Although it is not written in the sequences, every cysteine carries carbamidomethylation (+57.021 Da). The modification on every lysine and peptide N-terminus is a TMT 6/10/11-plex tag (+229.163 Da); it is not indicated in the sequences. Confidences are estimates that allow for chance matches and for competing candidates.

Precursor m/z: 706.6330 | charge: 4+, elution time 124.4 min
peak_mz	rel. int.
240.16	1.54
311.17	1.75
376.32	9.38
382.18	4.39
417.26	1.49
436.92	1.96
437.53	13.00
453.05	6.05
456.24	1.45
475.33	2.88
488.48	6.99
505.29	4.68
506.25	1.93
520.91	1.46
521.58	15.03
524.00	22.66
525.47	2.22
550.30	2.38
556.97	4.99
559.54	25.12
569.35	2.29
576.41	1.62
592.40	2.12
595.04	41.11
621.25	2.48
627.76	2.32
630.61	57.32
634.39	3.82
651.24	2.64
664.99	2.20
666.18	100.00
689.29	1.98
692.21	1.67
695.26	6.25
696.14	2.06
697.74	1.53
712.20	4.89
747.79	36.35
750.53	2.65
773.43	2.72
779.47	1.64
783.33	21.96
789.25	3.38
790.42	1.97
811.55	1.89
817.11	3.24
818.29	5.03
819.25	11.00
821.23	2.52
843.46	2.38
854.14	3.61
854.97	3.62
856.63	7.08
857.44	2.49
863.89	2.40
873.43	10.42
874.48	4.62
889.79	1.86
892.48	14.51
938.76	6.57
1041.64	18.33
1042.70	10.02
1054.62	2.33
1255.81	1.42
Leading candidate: NFEAAAAAAAAAAAPAAAAPAPAAEEK
Estimated probability: 0.99
Modifications: only the fixed ones; Molecular formula: C119[13C]8H201N31[15N]2O39; Calculated monoisotopic mass: 2822.4969 Da; Precursor mass error: +2.1 ppm; Share of listed intensity explained: 74%; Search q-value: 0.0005; Protein: Nascent polypeptide-associated complex subunit beta (PAPYR_10044, A0ABQ8U6W8); Protein's organism: Paratrimastix pyriformis; Precursor neutral mass: 2822.503 Da
Ions assigned:
  376.32 y1
  437.53 y6²⁺
  505.29 y2
  506.25 y2 isotope
  521.58 y8²⁺
  524.00 b9²⁺
  556.97 y9²⁺
  559.54 b10²⁺
  595.04 b11²⁺
  630.61 b12²⁺
  634.39 y3
  666.18 b13²⁺
  712.20 y13²⁺
  747.79 y14²⁺
  783.33 y15²⁺
  821.23 b17²⁺
  854.14 y17²⁺
  873.43 y6
  874.48 y6 isotope
  1041.64 y8
  1042.70 y8 isotope

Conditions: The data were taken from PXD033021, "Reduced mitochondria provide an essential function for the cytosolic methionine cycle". The sample comes from Paratrimastix pyriformis. Sample conditions: material: cells; tmt channels: differential centrifugation subcellular fractions (LOPIT). Peptides were produced with trypsin as the protease. These are CID spectra acquired on Orbitrap Fusion. MS2 resolution: low (0.5 m/z tolerance).